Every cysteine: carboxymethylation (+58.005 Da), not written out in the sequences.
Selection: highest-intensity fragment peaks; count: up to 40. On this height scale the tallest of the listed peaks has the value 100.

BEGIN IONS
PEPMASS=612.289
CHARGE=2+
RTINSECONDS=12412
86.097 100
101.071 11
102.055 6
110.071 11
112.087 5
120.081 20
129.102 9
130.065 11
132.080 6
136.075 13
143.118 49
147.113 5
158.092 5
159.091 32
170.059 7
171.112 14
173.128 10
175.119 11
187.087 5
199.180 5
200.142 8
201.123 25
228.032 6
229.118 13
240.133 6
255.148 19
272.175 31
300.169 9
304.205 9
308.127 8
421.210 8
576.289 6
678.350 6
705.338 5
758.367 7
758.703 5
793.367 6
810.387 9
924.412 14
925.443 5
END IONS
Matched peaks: 147.113: y(1), 308.127: y(2), 421.210: y(3), 678.350: y(6), 793.367: y(7), 924.412: y(8), 300.169: b(2), 129.102: y(1)-H2O, 272.175: a(2), 173.128: internal-TV-CO, 201.123: internal-TV, 86.097: Imm-L/I, 159.091: Imm-W
Possible peptides:
1) WLMDGTVLCK, probability 90%
Modifications: only the fixed ones
Calculated monoisotopic mass: 1222.5726 Da
Share of listed intensity explained: 49%
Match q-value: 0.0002
Observed mass: 1222.563 Da
Order not shown by the fragments: W1-L2, G5-V7

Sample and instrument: Species in the dataset: Callithrix jacchus and Mus musculus. Conditions of this sample: health: normal; time: adult; extract: postsynaptic density fraction. The protein sample was treated with trypsin for digestion. Recorded with HCD fragmentation (instrument: Q Exactive HF-X).